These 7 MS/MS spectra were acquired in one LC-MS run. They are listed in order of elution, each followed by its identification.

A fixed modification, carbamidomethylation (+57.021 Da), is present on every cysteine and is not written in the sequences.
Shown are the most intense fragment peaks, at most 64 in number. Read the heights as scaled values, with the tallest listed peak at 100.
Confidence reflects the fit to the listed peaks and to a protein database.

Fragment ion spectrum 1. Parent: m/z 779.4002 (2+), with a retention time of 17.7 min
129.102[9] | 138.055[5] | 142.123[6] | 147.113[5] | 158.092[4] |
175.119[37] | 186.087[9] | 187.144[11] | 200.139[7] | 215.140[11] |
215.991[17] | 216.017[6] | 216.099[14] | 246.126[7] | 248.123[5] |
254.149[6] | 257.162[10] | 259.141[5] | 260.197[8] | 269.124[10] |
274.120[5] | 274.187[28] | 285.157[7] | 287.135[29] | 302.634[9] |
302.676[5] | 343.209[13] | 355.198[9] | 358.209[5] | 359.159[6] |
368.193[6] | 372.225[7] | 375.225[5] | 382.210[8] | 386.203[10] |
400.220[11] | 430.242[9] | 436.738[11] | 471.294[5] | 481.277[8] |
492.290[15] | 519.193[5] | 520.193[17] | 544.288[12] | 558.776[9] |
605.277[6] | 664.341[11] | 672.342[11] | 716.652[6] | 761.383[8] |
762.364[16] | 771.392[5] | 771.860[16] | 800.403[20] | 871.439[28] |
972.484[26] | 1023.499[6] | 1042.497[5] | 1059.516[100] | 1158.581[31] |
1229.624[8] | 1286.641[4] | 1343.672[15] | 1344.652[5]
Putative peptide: LTGGAVSTAQQNSPAR, 0.99
Fragment assignments: y1-NH3 at 158.09, y1 at 175.12, internal GGA at 186.09, a2 at 187.14, b2 at 215.14, internal TGG at 216.10, b3-H2O at 254.15, internal GGAV at 285.16, internal TGGA at 287.14, y3 at 343.21, a5 at 372.23, b5-H2O at 382.21, b5 at 400.22, y4 at 430.24, b6-H2O at 481.28, y5 at 544.29, y6 at 672.34, y7 at 800.40, y8 at 871.44, y9 at 972.48, y10-NH3 at 1042.50, y10 at 1059.52, y11 at 1158.58, y12 at 1229.62, y13 at 1286.64, y14 at 1343.67

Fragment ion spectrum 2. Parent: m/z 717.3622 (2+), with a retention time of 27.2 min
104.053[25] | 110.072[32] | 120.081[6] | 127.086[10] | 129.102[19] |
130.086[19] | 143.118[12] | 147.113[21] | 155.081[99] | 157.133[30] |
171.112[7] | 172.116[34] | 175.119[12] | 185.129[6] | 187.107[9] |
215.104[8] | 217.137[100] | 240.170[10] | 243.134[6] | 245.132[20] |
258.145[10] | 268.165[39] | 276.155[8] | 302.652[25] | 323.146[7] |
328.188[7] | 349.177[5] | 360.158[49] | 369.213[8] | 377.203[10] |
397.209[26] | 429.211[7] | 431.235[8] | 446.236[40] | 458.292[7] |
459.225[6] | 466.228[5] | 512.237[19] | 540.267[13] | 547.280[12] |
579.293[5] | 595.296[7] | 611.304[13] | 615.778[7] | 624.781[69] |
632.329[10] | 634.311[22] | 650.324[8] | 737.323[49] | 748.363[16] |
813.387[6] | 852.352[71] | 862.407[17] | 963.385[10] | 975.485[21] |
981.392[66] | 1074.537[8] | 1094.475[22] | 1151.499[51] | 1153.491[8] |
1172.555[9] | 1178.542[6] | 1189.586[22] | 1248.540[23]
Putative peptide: MIDVLNHAYTEK, 0.99
Fragment assignments: immonium M at 104.05, immonium H at 110.07, y1-H2O at 129.10, y1-NH3 at 130.09, y1 at 147.11, a2 at 217.14, b2 at 245.13, y2-H2O at 258.15, y2 at 276.16, internal NHA at 323.15, internal IDV at 328.19, b3 at 360.16, y3 at 377.20, a4 at 431.24, b4 at 459.23, y4 at 540.27, y10^2 at 595.30, y5 at 611.30, y6 at 748.36, y7 at 862.41, y8 at 975.49, y10-NH3 at 1172.56, y10 at 1189.59

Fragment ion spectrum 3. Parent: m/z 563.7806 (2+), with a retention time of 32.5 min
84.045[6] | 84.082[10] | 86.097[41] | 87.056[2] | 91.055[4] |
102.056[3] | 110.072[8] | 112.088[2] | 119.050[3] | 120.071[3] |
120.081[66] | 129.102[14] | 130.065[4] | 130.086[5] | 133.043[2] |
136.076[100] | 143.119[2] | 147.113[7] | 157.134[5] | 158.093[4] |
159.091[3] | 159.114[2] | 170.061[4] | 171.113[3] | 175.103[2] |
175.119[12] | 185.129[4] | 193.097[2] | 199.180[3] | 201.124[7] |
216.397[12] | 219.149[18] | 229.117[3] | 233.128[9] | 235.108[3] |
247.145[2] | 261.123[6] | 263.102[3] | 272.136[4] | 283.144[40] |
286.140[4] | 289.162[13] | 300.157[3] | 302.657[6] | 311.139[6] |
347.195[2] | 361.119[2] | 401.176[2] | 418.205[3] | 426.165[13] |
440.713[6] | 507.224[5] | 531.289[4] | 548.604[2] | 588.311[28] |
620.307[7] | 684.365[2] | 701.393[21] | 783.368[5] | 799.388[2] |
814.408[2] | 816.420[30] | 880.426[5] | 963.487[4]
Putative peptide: YFDLGLENR, 0.99
Fragment assignments: immonium E-H2O at 84.05, immonium L/I at 86.10, immonium N at 87.06, immonium E at 102.06, immonium R-NH3 at 112.09, immonium F at 120.08, immonium Y at 136.08, internal LG-CO at 143.12, y1-NH3 at 158.09, internal LG at 171.11, y1 at 175.12, internal DL-CO at 201.12, internal DL at 229.12, internal FD-CO at 235.11, internal FD at 263.10, y2-NH3 at 272.14, a2 at 283.14, internal DLG at 286.14, y2 at 289.16, internal GLE at 300.16, b2 at 311.14, y3-NH3 at 401.18, y3 at 418.21, b3 at 426.17, y4 at 531.29, y5 at 588.31, y6-NH3 at 684.37, y6 at 701.39, y7-NH3 at 799.39, y7 at 816.42, y8 at 963.49

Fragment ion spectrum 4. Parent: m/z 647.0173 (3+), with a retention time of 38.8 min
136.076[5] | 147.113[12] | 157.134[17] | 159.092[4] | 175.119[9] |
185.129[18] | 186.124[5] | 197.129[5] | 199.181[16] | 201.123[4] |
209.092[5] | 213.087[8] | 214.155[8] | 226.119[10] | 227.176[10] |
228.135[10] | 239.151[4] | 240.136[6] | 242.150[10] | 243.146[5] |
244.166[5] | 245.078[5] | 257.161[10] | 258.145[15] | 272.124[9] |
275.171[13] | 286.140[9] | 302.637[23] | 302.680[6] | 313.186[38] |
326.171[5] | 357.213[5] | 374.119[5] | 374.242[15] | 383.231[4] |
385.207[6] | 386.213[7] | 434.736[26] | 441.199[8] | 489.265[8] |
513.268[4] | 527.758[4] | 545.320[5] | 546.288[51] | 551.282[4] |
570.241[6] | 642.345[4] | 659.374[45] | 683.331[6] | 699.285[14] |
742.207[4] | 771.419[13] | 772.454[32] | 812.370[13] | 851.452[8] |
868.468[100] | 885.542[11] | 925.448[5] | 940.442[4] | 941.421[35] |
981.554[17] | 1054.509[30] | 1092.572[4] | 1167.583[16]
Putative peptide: NKPDIDEELLILGDVQK, 0.99
Fragment assignments: y1 at 147.11, internal LL-CO at 199.18, internal PD at 213.09, b2-NH3 at 226.12, internal LL at 227.18, internal VQ at 228.14, b2 at 243.15, internal DE at 245.08, y2-H2O at 257.16, y2-NH3 at 258.15, internal GDV at 272.12, y2 at 275.17, internal LGD at 286.14, internal PDI at 326.17, y3-NH3 at 357.21, internal DEE at 374.12, y3 at 374.24, internal LGDV at 385.21, internal PDID at 441.20, y4 at 489.27, b9^2 at 527.76, y5 at 546.29, b5-NH3 at 551.28, internal PDIDE at 570.24, y6-NH3 at 642.35, y6 at 659.37, b6 at 683.33, internal PDIDEE at 699.29, y7 at 772.45, b7 at 812.37, y8 at 885.54, b8 at 941.42, b9 at 1054.51, b10 at 1167.58

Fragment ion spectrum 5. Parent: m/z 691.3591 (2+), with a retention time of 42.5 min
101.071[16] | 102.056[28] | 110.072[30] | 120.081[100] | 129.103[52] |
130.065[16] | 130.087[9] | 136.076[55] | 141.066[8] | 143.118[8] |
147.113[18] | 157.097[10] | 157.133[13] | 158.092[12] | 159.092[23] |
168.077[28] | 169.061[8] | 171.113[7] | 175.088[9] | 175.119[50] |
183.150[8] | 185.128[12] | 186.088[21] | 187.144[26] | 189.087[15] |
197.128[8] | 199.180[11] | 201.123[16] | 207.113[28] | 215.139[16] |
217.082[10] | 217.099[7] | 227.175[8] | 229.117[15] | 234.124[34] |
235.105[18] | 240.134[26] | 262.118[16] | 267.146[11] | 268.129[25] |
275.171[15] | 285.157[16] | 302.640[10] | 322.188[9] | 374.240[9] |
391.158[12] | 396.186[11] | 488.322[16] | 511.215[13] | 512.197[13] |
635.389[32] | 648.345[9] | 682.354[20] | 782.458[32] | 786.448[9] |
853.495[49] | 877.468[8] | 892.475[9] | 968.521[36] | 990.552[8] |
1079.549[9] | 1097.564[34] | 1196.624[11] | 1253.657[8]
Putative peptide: QGVEDAFFTLVR, 0.99
Fragment assignments: a1 at 101.07, immonium E at 102.06, immonium F at 120.08, internal GV-CO at 129.10, internal GV at 157.10, a2 at 158.09, b2-H2O at 168.08, b2-NH3 at 169.06, y1 at 175.12, b2 at 186.09, internal TL-CO at 187.14, internal TL-H2O at 197.13, internal VE-CO at 201.12, internal TL at 215.14, internal VE at 229.12, b3-H2O at 267.15, b3-NH3 at 268.13, b3 at 285.16, b4-H2O at 396.19, y4 at 488.32, b5-H2O at 511.22, b5-NH3 at 512.20, y5 at 635.39, prec-H2O^2 at 682.35, y6 at 782.46, y7 at 853.50, y8 at 968.52, y9-H2O at 1079.55, y9 at 1097.56, y10 at 1196.62, y11 at 1253.66

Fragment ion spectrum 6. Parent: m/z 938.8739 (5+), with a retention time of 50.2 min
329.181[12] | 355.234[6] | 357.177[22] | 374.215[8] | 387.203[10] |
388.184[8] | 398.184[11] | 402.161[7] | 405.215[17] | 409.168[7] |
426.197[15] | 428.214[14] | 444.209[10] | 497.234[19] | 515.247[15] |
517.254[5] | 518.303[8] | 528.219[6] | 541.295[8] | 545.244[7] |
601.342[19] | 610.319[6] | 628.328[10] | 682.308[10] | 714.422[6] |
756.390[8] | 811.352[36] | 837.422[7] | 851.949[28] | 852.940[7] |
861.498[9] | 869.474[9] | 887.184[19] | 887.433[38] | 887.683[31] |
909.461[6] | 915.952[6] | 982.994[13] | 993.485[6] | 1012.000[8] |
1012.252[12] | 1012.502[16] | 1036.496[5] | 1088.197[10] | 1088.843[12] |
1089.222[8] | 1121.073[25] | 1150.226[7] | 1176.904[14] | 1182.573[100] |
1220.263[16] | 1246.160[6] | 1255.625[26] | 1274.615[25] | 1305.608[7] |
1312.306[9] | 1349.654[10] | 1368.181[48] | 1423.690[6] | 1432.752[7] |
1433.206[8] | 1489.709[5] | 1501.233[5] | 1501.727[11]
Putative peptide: SAGLDAIQIYIPWNFHEPKPGDYLFDNERDVVEFINLAQR, 0.99
Fragment assignments: b4 at 329.18, internal IQI at 355.23, internal AGLD at 357.18, y3 at 374.22, internal PWN at 398.18, internal QIY at 405.22, b5-H2O at 426.20, internal DAIQ at 428.21, b5 at 444.21, b6-H2O at 497.23, b6 at 515.25, internal NFHE at 528.22, y5 at 601.34, b7-H2O at 610.32, b7 at 628.33, internal PWNFH at 682.31, y6 at 714.42, b8 at 756.39, internal PWNFHE at 811.35, y21^3 at 837.42, y14^2 at 851.95, y7 at 861.50, b9 at 869.47, y15^2 at 909.46, y16^2 at 982.99, y27^3 at 1088.20, y18^2 at 1121.07, y28^3 at 1150.23, y29^3 at 1182.57, y30^3 at 1220.26, y21^2 at 1255.63, y31^3 at 1274.62, y32^3 at 1312.31, y23^2 at 1368.18, y24-H2O^2 at 1423.69, y25^2 at 1501.23, y25^2 iso1 at 1501.73

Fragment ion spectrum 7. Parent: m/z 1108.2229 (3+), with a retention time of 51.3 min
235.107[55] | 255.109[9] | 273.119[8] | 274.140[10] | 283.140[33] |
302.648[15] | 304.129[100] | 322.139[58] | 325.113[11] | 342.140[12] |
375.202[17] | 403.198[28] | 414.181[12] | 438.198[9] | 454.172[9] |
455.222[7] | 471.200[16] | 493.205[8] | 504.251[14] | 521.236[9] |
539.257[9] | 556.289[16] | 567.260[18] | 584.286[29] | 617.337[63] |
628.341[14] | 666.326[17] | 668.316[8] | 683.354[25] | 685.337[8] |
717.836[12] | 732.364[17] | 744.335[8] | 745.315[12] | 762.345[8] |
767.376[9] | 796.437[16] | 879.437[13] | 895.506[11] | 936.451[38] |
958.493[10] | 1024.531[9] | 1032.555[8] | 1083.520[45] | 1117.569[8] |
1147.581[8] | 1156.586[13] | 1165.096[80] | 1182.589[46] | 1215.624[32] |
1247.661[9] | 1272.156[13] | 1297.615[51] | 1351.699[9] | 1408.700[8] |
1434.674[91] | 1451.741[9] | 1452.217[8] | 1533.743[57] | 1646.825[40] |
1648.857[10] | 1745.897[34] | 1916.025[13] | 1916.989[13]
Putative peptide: AYSVSNGTLTPANMGIVIVHDVFGFDINNTR, 0.99
Fragment assignments: b2 at 235.11, internal NGT-H2O at 255.11, internal NGT at 273.12, internal SVS at 274.14, internal PAN at 283.14, b3-H2O at 304.13, b3 at 322.14, b4-H2O at 403.20, internal PANM at 414.18, internal PANMG at 471.20, y4 at 504.25, internal PANMGI at 584.29, y5 at 617.34, y12^2 at 717.84, y6 at 732.36, b8-H2O at 762.35, y13^2 at 767.38, y7 at 879.44, y8 at 936.45, y9 at 1083.52, y21-NH3^2 at 1156.59, y21^2 at 1165.10, y10 at 1182.59, y22^2 at 1215.62, y23^2 at 1272.16, y11 at 1297.62, y12 at 1434.67, y13 at 1533.74, y14 at 1646.83, y15 at 1745.90

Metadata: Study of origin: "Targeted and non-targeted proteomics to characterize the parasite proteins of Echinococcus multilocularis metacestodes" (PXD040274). The biological material was derived from Echinococcus multilocularis. Recorded for this sample: material: metacestode vesicle tissue; method: nanoLC C18, Q Exactive, data-dependent label-free. Proteins were proteolysed with trypsin. Method used for fragmentation: HCD.